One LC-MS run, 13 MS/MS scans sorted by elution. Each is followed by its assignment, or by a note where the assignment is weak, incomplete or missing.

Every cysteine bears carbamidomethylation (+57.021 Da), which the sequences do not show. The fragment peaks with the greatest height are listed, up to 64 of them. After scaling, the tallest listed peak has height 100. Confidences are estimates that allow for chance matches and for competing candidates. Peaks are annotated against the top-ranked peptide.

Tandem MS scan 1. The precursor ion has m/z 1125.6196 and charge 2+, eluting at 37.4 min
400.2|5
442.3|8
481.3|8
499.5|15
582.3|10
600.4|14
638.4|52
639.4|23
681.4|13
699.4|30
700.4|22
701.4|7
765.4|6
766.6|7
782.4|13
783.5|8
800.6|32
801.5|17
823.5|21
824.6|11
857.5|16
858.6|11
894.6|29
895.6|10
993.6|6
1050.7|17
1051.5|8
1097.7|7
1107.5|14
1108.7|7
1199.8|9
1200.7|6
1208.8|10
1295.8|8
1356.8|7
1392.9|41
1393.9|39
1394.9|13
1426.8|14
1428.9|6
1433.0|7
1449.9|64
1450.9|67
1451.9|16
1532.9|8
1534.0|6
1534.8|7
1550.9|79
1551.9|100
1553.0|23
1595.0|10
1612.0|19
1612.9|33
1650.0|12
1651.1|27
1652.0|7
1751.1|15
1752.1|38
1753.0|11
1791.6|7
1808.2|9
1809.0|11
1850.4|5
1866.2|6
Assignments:
442.3: y4
638.4: y6
766.6: y7
823.5: y8
894.6: y9
993.6: y10
1050.7: y11
1208.8: y13
1295.8: y14
1392.9: y15
1449.9: y16
1550.9: y17
1650.0: y18
1751.1: y19
400.2: b4
499.5: b5
600.4: b6
699.4: b7
800.6: b8
857.5: b9
1199.8: b13
1426.8: b16
1612.0: b18
1433.0: y16-NH3
1532.9: y17-H2O
481.3: b5-H2O
582.3: b6-H2O
681.4: b7-H2O
782.4: b8-H2O
639.4: y6 13C
801.5: b8 13C
824.6: y8 13C
858.6: b9 13C
895.6: y9 13C
1200.7: b13 13C
1393.9: y15 13C
1450.9: y16 13C
Likeliest peptide: KAAEVTVTGPSGTGVAGQPVGPIR as its M+1 isotope, confident
Molecular formula: C97H165N29O32
Matched intensity: 64%
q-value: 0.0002
Observed mass: 2249.225 Da (M+1 peak)
Residues the ladder does not order: K1-E4, G12-T13, P19-V20, G21-R24

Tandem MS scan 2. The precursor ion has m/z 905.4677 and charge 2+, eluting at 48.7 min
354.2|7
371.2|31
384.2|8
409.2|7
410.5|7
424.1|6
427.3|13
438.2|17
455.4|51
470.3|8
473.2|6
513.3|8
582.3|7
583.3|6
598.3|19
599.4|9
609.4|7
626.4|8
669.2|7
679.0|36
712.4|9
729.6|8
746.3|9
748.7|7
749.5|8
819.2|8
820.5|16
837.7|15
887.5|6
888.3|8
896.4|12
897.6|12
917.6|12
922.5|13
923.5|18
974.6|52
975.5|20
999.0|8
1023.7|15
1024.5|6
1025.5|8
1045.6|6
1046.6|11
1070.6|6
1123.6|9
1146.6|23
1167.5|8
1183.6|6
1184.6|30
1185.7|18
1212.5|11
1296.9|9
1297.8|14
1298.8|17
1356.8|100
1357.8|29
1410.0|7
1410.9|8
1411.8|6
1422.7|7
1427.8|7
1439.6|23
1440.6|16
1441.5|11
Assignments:
712.4: y6
922.5: y8
1023.7: y9
1183.6: y10
513.3: b5
626.4: b6
887.5: b8
609.4: b6-NH3
598.3: a6
1024.5: y9 13C
Likeliest peptide: AAEQLLCTPLEGLHEK as its M+1 isotope, probable
Molecular formula: C78H129N21O26S
Matched intensity: 11%
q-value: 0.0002
Observed mass: 1808.921 Da (M+1 peak)
Residues the ladder does not order: A1-L5, P9-L10, E11-K16

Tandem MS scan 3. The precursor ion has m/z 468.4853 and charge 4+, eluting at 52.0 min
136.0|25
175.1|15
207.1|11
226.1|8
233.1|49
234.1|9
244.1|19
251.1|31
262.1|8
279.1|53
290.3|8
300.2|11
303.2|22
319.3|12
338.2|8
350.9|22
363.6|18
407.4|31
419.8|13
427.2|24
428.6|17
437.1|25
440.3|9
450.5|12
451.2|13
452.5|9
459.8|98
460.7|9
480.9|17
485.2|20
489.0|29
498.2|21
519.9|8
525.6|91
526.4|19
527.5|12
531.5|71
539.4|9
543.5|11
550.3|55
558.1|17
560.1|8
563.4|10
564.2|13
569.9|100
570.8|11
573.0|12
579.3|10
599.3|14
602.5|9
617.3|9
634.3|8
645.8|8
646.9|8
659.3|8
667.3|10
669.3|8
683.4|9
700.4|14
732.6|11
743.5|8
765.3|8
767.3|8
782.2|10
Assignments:
175.1: y1
290.3: y2
427.2: y3
498.2: y4
599.3: y5
700.4: y6
350.9: y6^2
407.4: y7^2
480.9: y8^2
602.5: y10^2
732.6: y12^2
531.5: y13^3
569.9: y14^3
279.1: b2
667.3: b5
782.2: b6
683.4: y6-NH3
765.3: b6-NH3
251.1: a2
Likeliest peptide: YDQFIDKFLTTAHDR as its M+1 isotope, confident
Molecular formula: C85H124N22O26
Matched intensity: 37%
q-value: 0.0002
Observed mass: 1869.912 Da (M+1 peak)
Residues the ladder does not order: F4-I5

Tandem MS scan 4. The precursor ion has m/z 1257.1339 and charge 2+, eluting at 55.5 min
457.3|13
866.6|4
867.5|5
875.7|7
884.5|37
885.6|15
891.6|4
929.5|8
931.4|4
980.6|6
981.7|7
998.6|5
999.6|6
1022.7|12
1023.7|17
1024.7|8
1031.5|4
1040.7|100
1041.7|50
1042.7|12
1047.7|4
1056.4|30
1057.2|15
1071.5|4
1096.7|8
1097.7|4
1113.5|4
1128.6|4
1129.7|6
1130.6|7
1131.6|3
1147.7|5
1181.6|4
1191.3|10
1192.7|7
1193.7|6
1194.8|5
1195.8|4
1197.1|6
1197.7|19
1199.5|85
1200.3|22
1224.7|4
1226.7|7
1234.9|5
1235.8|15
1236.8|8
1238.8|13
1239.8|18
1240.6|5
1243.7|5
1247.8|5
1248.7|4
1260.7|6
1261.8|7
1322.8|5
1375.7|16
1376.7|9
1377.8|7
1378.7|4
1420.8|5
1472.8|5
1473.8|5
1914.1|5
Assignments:
457.3: y4
884.5: y8
1040.7: y10
875.7: y17^2
1056.4: y20^2
1199.5: y24^2
1147.7: b12
1260.7: b13
1472.8: b15
867.5: y8-NH3
1022.7: y10-H2O
1023.7: y10-NH3
1235.8: y12-NH3
931.4: b10-NH3
1130.6: b12-NH3
1243.7: b13-NH3
1096.7: b23-H2O^2
1247.8: precursor-H2O^2
885.6: y8 13C
1024.7: y10-NH3 13C
1041.7: y10 13C
1131.6: b12-NH3 13C
1236.8: y12-NH3 13C
1473.8: b15 13C
Likeliest peptide: DGGGDVYVNAQALPDGVSALRPGQR as its M+1 isotope, probable
Molecular formula: C106H170N34O37
Matched intensity: 61%
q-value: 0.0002
Observed mass: 2512.253 Da (M+1 peak)
Residues the ladder does not order: G2-D5, V6-V8, N9-A12, P14-D15, G16-V17, S18-R21, P22-R25

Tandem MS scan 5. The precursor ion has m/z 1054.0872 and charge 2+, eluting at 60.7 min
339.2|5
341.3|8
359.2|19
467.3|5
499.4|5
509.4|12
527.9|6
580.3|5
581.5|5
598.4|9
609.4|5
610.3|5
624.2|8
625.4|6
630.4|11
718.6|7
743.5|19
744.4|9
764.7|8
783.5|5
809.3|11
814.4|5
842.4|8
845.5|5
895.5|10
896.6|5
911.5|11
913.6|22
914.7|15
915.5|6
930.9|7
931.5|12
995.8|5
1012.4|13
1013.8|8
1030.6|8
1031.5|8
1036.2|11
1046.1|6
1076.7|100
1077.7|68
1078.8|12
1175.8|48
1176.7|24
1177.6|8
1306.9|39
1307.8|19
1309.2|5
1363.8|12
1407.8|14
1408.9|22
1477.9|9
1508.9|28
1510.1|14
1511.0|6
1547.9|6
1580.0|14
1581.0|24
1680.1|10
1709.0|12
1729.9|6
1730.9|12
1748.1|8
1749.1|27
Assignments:
359.2: y3
630.4: y6
743.5: y7
842.4: y8
1076.7: y10
1175.8: y11
1306.9: y12
1407.8: y13
1508.9: y14
1580.0: y15
598.4: b7
931.5: b10
1030.6: b11
1363.8: b14
1547.9: b16
1748.1: b18
341.3: y3-H2O
509.4: b6-H2O
580.3: b7-H2O
783.5: b9-NH3
913.6: b10-H2O
1729.9: b18-H2O
499.4: a6
744.4: y7 13C
914.7: b10-H2O 13C
1077.7: y10 13C
1176.7: y11 13C
1307.8: y12 13C
1510.1: y14 13C
Likeliest peptide: LGASVVATTMVPHVIASIPDK as its M+1 isotope, confident
Molecular formula: C94H160N24O28S
Matched intensity: 64%
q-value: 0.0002
Observed mass: 2106.160 Da (M+1 peak)
Residues the ladder does not order: L1-V6, P12-H13, S17-I18, P19-K21

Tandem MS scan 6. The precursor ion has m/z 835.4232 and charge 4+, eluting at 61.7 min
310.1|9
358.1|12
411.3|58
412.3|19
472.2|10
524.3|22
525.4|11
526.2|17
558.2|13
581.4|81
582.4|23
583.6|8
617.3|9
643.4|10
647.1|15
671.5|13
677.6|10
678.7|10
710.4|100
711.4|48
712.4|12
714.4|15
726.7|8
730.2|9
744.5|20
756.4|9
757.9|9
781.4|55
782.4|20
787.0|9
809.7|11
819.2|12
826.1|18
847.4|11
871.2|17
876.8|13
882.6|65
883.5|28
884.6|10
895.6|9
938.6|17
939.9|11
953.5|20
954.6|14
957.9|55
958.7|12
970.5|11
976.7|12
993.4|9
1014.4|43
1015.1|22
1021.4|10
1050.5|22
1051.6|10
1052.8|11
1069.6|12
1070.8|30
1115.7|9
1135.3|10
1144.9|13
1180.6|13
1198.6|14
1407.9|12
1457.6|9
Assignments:
310.1: y2
411.3: y3
524.3: y4
581.4: y5
710.4: y6
781.4: y7
882.6: y8
953.5: y9
970.5: y18^2
558.2: b6
957.9: b19^2
1014.4: b20^2
1407.9: b28^2
1050.5: y10-H2O
1180.6: y11-NH3
412.3: y3 13C
582.4: y5 13C
711.4: y6 13C
782.4: y7 13C
883.5: y8 13C
954.6: y9 13C
1051.6: y10-H2O 13C
Likeliest peptide: AADKGDITVIN[Deamidated]LEGSKDGEILEDATAEGITYK as its M+1 isotope, likely or AADKGDITVINLEGSKDGEILEDATAEGITYK as its M+2 isotope, unlikely
Deamidation and a 13C precursor both add about 1 Da.
Observed mass: 3337.664 Da (M+1 peak)

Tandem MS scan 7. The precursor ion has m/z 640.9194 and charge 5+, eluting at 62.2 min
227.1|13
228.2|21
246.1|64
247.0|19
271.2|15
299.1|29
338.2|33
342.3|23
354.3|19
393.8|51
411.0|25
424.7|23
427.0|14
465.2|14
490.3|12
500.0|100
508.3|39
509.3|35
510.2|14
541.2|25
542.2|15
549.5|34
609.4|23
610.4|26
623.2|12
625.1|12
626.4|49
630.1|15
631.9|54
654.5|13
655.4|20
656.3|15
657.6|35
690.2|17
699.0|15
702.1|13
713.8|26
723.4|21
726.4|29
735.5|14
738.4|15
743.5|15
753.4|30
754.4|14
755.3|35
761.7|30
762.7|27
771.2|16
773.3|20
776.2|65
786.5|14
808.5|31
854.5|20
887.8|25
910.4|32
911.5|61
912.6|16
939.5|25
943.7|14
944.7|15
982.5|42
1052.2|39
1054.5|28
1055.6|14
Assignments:
246.1: y2
490.3: y4
786.5: y7
393.8: y7^2
500.0: y9^2
549.5: y10^2
657.6: y12^2
228.2: b3
299.1: b4
735.5: b8
424.7: b9^2
887.8: b17^2
1052.2: b20^2
Likeliest peptide: VGAAVEHALEESWGHSLLSEVPDPAKEDAR as its M+1 isotope, probable
Molecular formula: C139H215N39O48
Matched intensity: 27%
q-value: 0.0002
Observed mass: 3199.561 Da (M+1 peak)
Residues the ladder does not order: V1-A3, V5-A8, E10-L17, S19-E20, P22-D23, P24-K26, E27-D28, A29-R30

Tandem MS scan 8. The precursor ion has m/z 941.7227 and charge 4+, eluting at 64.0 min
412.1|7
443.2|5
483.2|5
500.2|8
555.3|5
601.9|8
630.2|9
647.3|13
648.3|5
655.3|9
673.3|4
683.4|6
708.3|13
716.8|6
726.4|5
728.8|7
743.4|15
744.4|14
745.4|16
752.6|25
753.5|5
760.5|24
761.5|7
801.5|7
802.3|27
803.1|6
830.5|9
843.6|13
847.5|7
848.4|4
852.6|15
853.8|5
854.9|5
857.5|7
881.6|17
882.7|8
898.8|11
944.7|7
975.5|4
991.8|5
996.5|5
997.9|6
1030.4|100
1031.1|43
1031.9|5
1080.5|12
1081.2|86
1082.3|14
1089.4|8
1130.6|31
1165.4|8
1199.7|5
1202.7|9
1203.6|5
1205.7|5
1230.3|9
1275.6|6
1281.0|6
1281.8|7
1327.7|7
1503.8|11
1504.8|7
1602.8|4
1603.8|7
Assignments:
881.6: y14^2
1030.4: y17^2
1080.5: y18^2
1165.4: y20^2
1230.3: y21^2
1281.0: y22^2
500.2: b5
647.3: b6
760.5: b7
847.5: b8
975.5: b9
1089.4: b10
1202.7: b11
1503.8: b14
752.6: b14^2
1602.8: b15
802.3: b15^2
852.6: b16^2
1199.7: y9-NH3
412.1: b4-NH3
483.2: b5-NH3
630.2: b6-NH3
743.4: b7-NH3
830.5: b8-NH3
843.6: b16-H2O^2
648.3: b6 13C
761.5: b7 13C
848.4: b8 13C
1203.6: b11 13C
1504.8: b14 13C
Likeliest peptide: QDNAAFLSQNITEAVTPTVPEGYVHVYHQYTIR as its M+2 isotope, likely or QDNAAFLSQNITEAVTPTVPEGYVHVYHQ[Deamidated]YTIR as its M+1 isotope, unlikely
Deamidation and a 13C precursor both add about 1 Da.
Observed mass: 3762.862 Da (M+2 peak)

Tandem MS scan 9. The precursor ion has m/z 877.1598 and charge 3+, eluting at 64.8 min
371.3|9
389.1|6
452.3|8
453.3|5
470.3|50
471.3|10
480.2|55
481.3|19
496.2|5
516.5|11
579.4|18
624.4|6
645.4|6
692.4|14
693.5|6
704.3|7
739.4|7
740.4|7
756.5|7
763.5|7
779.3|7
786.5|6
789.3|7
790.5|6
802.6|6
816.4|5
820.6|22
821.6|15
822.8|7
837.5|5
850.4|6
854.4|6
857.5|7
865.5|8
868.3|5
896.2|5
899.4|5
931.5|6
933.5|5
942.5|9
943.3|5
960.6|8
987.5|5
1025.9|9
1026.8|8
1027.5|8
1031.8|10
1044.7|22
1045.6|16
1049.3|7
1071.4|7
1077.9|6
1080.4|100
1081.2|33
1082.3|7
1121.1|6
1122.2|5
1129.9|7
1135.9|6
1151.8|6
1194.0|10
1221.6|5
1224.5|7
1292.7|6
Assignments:
480.2: y4
579.4: y5
692.4: y6
763.5: y7
1221.6: y13
1292.7: y14
1031.8: y22^2
1080.4: y23^2
1129.9: y24^2
1194.0: y25^2
371.3: b3
470.3: b4
624.4: b6
1025.9: b22^2
452.3: b4-H2O
790.5: b8-H2O
471.3: b4 13C
481.3: y4 13C
693.5: y6 13C
Likeliest peptide: LEKVPGLALTGAWASGSGIGALVPHAR as its M+1 isotope, confident
Molecular formula: C119H194N34O33
Matched intensity: 49%
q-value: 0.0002
Observed mass: 2628.458 Da (M+1 peak)
Residues the ladder does not order: L1-E2, L7-W13, S15-G20, P24-R27

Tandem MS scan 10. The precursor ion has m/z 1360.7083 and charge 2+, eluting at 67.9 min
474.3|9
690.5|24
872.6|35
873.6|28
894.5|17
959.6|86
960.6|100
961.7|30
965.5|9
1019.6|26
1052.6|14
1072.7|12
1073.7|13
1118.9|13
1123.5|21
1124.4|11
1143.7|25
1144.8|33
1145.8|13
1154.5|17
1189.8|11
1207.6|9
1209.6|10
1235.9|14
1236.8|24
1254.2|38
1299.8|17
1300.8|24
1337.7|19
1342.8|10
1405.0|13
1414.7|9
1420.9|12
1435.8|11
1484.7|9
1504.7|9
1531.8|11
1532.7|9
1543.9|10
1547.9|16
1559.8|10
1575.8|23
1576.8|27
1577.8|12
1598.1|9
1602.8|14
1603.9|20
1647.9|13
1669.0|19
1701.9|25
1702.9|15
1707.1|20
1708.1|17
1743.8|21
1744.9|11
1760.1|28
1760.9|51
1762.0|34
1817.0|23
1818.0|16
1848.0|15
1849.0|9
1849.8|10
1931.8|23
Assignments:
474.3: y4
872.6: y8
959.6: y9
1072.7: y10
1143.7: y11
1299.8: y13
1414.7: y14
1543.9: y15
1707.1: y16
1576.8: b15
1647.9: b16
1760.9: b17
1848.0: b18
1559.8: b15-NH3
1743.8: b17-NH3
1577.8: b15 13C
1708.1: y16 13C
1744.9: b17-NH3 13C
1762.0: b17 13C
1849.0: b18 13C
Likeliest peptide: NVPVGATCTIYQ[Deamidated]DGVAISPSTLDIVK as its M+1 isotope, probable
Molecular formula: C119H195N29O41S
Matched intensity: 35%
Observed mass: 2719.402 Da (M+1 peak)
Residues the ladder does not order: N1-I10, G14-V15, P19-L22, D23-K26

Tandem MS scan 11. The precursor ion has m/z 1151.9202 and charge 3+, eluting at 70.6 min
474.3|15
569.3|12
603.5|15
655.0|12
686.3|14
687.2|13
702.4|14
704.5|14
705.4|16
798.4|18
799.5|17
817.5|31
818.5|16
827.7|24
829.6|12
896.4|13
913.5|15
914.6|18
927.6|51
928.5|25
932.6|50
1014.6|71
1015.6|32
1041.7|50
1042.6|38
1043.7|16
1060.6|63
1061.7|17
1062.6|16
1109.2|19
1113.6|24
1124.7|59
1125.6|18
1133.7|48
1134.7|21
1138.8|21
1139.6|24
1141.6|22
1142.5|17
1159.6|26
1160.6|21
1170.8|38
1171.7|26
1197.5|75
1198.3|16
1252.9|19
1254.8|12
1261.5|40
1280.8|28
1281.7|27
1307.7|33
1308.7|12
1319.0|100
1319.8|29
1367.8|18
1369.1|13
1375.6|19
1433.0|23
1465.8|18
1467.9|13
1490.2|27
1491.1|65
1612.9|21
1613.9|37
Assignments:
603.5: y5
702.4: y6
927.6: y8
1014.6: y9
1113.6: y10
1307.7: y12
1465.8: y14
1612.9: y15
1041.7: y20^2
1197.5: y23^2
1261.5: y24^2
1319.0: y25^2
1375.6: y26^2
1433.0: y27^2
1109.2: y31^3
474.3: b5
704.5: b7
817.5: b8
932.6: b9
1060.6: b10
1159.6: b11
1138.8: y22-H2O^2
914.6: b9-H2O
1141.6: b11-H2O
1254.8: b25-H2O^2
686.3: b7-H2O or b13^2
1170.8: y11 or b23^2
1490.2: y28^2 or b29^2
818.5: b8 13C
928.5: y8 13C
1015.6: y9 13C
1061.7: b10 13C
1142.5: b11-H2O 13C
1160.6: b11 13C
1308.7: y12 13C
Likeliest peptide: GAVFVDDLDQVPDGSLVIFSAHGVSPQVQQEAK as its M+1 isotope, probable or GAVFVDDLDQ[Deamidated]VPDGSLVIFSAHGVSPQVQQEAK, unlikely
Deamidation and a 13C precursor both add about 1 Da.
Molecular formula: C153H238N40O51
Matched intensity: 61%
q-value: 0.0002
Observed mass: 3452.739 Da (M+1 peak)
Residues the ladder does not order: G1-A2, V3-V5, P12-D13, G14-I18, S20-A21, H22-G23, P26-Q27, Q29-K33

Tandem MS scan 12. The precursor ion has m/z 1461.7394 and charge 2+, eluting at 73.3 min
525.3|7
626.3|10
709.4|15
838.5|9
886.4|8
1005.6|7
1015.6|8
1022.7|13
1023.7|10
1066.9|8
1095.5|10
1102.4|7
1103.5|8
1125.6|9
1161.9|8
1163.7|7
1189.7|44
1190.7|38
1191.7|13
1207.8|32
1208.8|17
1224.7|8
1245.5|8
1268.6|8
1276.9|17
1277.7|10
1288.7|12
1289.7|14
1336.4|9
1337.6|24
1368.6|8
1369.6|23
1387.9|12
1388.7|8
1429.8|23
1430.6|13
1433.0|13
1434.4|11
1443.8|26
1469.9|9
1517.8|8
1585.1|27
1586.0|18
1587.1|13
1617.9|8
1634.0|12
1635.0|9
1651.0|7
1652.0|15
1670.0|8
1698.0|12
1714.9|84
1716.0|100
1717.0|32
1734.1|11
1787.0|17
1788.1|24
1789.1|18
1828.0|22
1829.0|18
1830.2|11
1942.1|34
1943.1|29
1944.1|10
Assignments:
525.3: y5
626.3: y6
886.4: y8
1015.6: y9
1102.4: y10
1189.7: y11
1288.7: y12
1387.9: y13
1617.9: y15
1714.9: y16
1828.0: y17
1943.1: y18
709.4: b8
1095.5: b12
1208.8: b13
1734.1: b18
1698.0: y16-NH3
1517.8: b16-H2O
1716.0: b18-H2O
1190.7: y11 13C
1717.0: b18-H2O 13C
1829.0: y17 13C
1944.1: y18 13C
Likeliest peptide: GGAPSPEIGTLN[Deamidated]LPTEVVSSEFLTM[Oxidation]SGSK, probable
Molecular formula: C126H204N30O47S
Matched intensity: 48%
Observed mass: 2921.464 Da
Residues the ladder does not order: G1-I8, G9-L11, T15-E16, F22-L23, M25-K29

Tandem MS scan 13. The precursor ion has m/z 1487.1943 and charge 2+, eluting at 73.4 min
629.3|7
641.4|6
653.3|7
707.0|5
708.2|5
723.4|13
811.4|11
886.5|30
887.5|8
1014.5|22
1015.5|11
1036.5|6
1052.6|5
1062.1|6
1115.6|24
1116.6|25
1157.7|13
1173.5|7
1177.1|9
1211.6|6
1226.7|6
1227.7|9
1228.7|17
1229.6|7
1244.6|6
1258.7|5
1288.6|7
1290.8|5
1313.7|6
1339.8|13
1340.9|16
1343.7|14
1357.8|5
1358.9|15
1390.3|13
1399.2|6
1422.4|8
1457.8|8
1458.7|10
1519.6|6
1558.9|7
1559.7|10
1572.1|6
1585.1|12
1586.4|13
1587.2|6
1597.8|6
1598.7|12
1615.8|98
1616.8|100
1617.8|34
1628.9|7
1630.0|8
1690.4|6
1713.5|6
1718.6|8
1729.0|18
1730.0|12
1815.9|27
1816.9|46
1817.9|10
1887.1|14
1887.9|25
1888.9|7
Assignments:
723.4: y6
886.5: y7
1014.5: y8
1115.6: y9
1228.7: y10
1457.8: y12
1558.9: y13
1615.8: y14
1729.0: y15
1815.9: y16
1887.1: y17
1157.7: b11
1244.6: b12
1357.8: b13
1630.0: b16
1211.6: y10-NH3
1597.8: y14-H2O
1598.7: y14-NH3
1226.7: b12-H2O
1227.7: b12-NH3
1339.8: b13-H2O
1343.7: y11 or y24^2
887.5: y7 13C
1015.5: y8 13C
1229.6: y10 13C
1616.8: y14 13C
1730.0: y15 13C
Likeliest peptide: SAQVLEPVDFASIGTNDLTQYCMAADR as its M+1 isotope, likely or SAQVLEPVDFASIGTN[Deamidated]DLTQYCMAADR, unlikely
Deamidation and a 13C precursor both add about 1 Da.
Observed mass: 2972.374 Da (M+1 peak)

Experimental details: The sample under study is from Cutibacterium granulosum DSM 20700. Proteins were subjected to digestion with trypsin. The mass spectrometer used was Orbitrap Fusion Lumos, with CID as the fragmentation method. Fragment tolerance: 0.5 m/z.